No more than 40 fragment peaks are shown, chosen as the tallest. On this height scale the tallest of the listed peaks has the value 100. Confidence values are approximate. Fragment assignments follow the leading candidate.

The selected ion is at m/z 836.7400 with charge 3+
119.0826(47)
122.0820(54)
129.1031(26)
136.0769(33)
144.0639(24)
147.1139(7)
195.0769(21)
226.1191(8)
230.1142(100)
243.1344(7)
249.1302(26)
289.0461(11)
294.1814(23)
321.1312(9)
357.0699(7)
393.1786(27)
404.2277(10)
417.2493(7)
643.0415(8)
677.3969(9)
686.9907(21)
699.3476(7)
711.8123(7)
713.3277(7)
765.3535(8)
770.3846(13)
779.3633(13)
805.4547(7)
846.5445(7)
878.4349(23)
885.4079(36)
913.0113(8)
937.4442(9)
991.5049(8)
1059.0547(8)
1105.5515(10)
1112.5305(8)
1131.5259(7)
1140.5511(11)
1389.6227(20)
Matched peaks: 147.1139 -> y1+, 294.1814 -> y2+, 699.3476 -> y5+, 770.3846 -> y6+, 885.4079 -> y7+, 1112.5305 -> y9+, 1389.6227 -> y11+, 937.4442 -> y15++, 230.1142 -> b2+, 393.1786 -> b3+, 129.1031 -> y1-H2O+, 404.2277 -> y3-H2O+, 1131.5259 -> y18-NH3++, 243.1344 -> internal LE, 136.0769 -> Y immonium
First choice: TQYLELENKYNNLDANYQFK, 0.99
PTMs: none; Molecular formula: C113H166N28O37; Error: +0.5 ppm; Intensity explained: 47%; Cleavages seen: 10 of 19; Protein: Uncharacterized protein (GSPATT00010783001, A0CUZ8); Location: 672-691

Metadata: Source organism: Paramecium tetraurelia. Sample details: material: whole-cell extract; time: beginning of sexual cycle (meiosis); medium: WGP medium, then starved; extract: anti-FLAG immunoprecipitate. The protease used was trypsin. The mass spectrometer was Q Exactive.